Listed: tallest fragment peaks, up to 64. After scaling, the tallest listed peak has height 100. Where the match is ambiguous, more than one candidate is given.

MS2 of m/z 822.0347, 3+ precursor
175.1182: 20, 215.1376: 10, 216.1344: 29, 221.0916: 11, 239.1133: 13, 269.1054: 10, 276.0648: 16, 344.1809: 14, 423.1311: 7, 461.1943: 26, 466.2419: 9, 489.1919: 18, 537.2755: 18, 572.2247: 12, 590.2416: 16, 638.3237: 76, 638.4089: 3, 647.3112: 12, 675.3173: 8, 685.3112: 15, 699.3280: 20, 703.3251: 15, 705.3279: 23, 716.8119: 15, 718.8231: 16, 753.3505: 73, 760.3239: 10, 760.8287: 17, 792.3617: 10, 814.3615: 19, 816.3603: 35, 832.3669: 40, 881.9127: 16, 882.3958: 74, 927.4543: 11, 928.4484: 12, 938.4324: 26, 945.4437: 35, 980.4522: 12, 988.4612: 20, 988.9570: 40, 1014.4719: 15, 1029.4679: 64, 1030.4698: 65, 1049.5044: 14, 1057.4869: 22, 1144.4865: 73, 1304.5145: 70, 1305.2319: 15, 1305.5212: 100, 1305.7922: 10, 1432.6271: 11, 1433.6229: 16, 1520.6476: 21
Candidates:
- YGMHTLEISKC[+57.0215]DFEDTAQYR (0.99)
Modified residues: carbamidomethylation on C11 | Bonds covered: 16 of 19 | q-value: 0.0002 | From protein: Myomesin-1 (Myom1, Q62234) | Location: 313-332 | Taxon: Mus musculus | Measured neutral mass: 2463.082 Da | Residues the ladder does not order: Y1-G2, M3-H4, Q18-Y19
Peak labels:
ion	m/z
y1	175.1182
y3	466.2419
y4	537.2755
y5	638.3237
y6	753.3505
y7	882.3958
y8	1029.4679
y9	1144.4865
y10	1304.5145
y11	1432.6271
y11++	716.8119
y12++	760.3239
y16++	988.4612
b2	221.0916
b4	489.1919
b5	590.2416
b6	703.3251
b7	832.3669
b8	945.4437
b5-H2O	572.2247
b6-H2O	685.3112
b7-H2O	814.3615
b8-H2O	927.4543
b9-H2O	1014.4719
a4	461.1943
prec-NH3+++	816.3603
int TL	215.1376
int SK	216.1344
int HT	239.1133
int MH	269.1054
int C[+57.0215]D	276.0648
int TLE	344.1809
int C[+57.0215]DF	423.1311
y12++ 13C	760.8287
y16++ 13C	988.9570
y8 13C	1030.4698
y10 13C	1305.5212
y11 13C	1433.6229

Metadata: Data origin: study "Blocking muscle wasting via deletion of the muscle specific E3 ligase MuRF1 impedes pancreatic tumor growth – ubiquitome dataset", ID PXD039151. The sample was taken from Mus musculus. Sample conditions: material: tibialis anterior muscle (pooled); extract: diGly (K-ε-GG) ubiquitin remnant peptide enrichment. The digesting enzyme was trypsin. MS/MS on Orbitrap Fusion Lumos, fragmentation by HCD.